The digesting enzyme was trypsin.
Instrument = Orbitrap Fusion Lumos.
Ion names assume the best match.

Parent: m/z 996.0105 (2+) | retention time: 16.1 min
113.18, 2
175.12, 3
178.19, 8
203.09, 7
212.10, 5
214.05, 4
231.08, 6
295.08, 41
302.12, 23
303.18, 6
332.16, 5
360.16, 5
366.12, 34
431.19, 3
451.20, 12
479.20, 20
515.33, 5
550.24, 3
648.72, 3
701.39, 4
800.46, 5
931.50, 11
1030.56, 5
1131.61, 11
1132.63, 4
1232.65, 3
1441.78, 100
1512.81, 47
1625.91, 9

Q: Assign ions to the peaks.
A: y1 (175.12), y3 (303.18), y5 (515.33), y7 (701.39), y8 (800.46), y9 (931.50), y10 (1030.56), y11 (1131.61), y14 (1441.78), y15 (1512.81), y16 (1625.91), b2 (295.08), b3 (366.12), b4 (479.20), b5 (550.24), b2-CH4SO (231.08), b3-CH4SO (302.12), a4 (451.20), int. PN (212.10), int. M[+15.9949]AI (332.16)

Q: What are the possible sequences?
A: M[+15.9949]M[+15.9949]AIAPNVTVMVGELVGAR (confidence 0.99)

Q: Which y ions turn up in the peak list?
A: y1, y3, y5, y7, y8, y9, y10, y11, y14, y15 and y16.